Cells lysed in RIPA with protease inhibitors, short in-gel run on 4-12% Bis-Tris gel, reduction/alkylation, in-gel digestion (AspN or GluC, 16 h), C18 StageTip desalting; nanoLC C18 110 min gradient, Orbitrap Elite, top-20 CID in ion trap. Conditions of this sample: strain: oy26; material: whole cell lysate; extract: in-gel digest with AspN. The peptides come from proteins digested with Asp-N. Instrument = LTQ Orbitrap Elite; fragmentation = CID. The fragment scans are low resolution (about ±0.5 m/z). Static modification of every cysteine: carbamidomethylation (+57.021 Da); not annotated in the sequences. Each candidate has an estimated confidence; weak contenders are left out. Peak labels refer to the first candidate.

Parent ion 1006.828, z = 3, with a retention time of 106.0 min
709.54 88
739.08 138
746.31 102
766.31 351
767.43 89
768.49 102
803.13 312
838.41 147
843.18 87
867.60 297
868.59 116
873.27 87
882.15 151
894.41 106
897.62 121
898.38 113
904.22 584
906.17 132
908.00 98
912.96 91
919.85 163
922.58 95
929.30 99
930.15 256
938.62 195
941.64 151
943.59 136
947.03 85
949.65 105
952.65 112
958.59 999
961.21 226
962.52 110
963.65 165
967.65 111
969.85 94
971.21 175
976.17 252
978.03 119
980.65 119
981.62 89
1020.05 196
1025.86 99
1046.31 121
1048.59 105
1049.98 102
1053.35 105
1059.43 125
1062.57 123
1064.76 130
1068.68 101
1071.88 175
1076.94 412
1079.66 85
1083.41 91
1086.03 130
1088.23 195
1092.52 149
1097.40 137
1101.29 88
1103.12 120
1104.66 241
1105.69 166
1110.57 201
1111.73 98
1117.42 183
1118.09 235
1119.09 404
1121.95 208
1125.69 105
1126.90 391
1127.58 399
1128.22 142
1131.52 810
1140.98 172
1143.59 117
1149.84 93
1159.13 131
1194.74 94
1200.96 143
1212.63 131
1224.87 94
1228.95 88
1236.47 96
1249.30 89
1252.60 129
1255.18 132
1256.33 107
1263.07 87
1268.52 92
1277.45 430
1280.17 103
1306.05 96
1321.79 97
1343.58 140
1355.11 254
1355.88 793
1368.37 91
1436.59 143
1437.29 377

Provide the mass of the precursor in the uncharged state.
3017.462 Da, the result of (m/z minus 1.00728) times 3.

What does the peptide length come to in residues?
27 amino acid residues.

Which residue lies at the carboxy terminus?
Glycine (G).

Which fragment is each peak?
b_24³⁺ at 904.22, b_23²⁺ at 1277.45, b_19²⁺ at 1076.94, b_20²⁺ at 1126.90, y_7 at 766.31, b_14²⁺ at 803.13, b_18²⁺ at 1020.05, b_17²⁺ at 938.62, b_16²⁺ at 882.15, b_15²⁺ at 838.41, y_12 at 1343.58, y_10 at 1143.59, b_13²⁺ at 746.31, y_7 13C at 767.43

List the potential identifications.
DLVYSELEKNEGNLASLYLTGNERYAG (99%)

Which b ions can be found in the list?
b13, b14, b15, b16, b17, b18, b19, b20, b23 and b24.

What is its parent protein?
Bis(5'-nucleosyl)-tetraphosphatase [asymmetrical] (aph1, P49776), residues 112 to 138.

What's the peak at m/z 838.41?
The peak at m/z 838.41 is the ion b_15²⁺, which here means the first 15 residues (DLVYSELEKNEGNLA), charge 2+.